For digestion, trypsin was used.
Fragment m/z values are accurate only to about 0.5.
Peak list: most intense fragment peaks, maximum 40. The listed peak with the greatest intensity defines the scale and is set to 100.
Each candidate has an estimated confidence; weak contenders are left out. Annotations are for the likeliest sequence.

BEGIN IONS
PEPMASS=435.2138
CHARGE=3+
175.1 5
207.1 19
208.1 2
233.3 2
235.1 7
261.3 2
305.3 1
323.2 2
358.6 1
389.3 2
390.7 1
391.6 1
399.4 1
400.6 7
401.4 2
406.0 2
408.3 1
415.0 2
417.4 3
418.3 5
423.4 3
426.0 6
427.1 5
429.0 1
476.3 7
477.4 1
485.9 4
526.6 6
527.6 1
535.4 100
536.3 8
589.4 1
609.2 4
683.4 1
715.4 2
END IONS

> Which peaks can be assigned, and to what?
a2 at 207.1 | b2 at 235.1 | y7²⁺ at 417.4 | y4 at 476.3 | y4+i at 477.4 | y8²⁺ at 485.9 | y9²⁺ at 535.4

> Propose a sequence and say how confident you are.
SFVHEDLSNQK (firm, 99%)

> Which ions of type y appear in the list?
y4, y7, y8 and y9.

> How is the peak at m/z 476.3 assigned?
At m/z 476.3 the ion is y4, which denotes the last 4 residues (SNQK), charge 1+.

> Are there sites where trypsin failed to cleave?
None.